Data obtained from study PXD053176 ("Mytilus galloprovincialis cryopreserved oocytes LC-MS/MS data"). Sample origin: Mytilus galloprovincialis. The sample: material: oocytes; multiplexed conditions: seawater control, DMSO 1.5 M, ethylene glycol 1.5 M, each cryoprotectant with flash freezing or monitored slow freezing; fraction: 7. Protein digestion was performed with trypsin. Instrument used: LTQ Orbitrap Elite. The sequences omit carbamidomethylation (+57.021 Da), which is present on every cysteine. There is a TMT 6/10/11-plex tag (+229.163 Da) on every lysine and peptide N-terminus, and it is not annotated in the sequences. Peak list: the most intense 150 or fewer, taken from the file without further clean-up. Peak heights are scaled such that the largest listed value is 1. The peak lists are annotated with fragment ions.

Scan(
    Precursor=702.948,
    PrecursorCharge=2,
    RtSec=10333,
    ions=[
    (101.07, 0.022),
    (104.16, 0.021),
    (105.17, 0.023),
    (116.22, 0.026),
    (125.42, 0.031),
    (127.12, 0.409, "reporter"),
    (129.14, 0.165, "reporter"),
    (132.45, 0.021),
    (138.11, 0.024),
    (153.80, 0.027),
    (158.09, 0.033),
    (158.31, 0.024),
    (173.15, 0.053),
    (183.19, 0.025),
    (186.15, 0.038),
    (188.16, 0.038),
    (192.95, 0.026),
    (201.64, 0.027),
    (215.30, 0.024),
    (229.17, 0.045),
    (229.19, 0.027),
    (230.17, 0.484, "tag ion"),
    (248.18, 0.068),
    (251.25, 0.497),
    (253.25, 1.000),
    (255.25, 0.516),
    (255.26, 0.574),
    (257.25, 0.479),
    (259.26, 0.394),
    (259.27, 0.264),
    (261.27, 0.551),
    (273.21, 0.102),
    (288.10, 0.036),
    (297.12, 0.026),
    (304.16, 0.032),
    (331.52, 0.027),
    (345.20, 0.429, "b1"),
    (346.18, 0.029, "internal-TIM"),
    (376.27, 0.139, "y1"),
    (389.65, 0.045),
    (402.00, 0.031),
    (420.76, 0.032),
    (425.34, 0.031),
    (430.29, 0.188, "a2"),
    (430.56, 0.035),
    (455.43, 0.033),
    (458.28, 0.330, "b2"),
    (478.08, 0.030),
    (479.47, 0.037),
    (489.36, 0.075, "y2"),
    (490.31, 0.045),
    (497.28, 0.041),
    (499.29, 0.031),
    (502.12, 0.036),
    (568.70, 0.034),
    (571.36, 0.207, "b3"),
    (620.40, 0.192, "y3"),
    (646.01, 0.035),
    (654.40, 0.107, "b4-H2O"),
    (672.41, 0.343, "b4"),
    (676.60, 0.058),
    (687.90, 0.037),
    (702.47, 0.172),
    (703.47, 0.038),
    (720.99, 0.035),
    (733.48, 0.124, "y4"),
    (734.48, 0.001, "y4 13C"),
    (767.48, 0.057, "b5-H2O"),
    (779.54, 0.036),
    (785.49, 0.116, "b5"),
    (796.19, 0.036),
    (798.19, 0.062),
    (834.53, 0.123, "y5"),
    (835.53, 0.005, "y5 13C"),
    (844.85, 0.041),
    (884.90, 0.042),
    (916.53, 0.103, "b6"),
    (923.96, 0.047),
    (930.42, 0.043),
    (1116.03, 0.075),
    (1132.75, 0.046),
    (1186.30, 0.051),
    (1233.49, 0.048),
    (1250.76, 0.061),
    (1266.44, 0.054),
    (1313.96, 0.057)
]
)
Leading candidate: DLLTIMLK
Est. probability: 99%
PTMs: only the fixed ones; Chemical formula: C59[13C]8H119N11[15N]2O16S; Explained intensity: 35%; Species: Mytilus galloprovincialis; Neutral mass: 1403.881 Da; Order taken from the database: none